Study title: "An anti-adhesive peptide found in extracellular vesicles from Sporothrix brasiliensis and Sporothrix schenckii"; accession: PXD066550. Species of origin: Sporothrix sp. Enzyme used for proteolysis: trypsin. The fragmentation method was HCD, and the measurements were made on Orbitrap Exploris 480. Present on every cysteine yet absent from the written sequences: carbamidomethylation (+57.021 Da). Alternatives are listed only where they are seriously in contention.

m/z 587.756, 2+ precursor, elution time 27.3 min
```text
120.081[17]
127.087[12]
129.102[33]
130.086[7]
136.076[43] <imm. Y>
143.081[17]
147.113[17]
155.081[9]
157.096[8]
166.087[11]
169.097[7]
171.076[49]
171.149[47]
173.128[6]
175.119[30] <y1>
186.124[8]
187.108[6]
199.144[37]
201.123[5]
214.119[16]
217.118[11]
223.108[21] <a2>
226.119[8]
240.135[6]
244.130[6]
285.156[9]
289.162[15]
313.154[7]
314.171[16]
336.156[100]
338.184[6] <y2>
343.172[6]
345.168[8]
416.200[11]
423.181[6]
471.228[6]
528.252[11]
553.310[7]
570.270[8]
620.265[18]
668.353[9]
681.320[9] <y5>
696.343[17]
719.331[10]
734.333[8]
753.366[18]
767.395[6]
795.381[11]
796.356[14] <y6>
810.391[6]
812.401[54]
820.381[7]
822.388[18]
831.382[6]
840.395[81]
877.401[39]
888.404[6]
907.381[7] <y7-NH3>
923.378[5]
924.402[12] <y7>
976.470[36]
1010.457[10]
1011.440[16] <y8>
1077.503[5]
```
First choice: YSQDDEVYR
P(correct): 90%
Alternative assignments: none
Formula: C50H71N13O20
Matched intensity: 14%
Bond coverage: 6 of 8
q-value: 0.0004
Order not shown by the fragments: D5-V7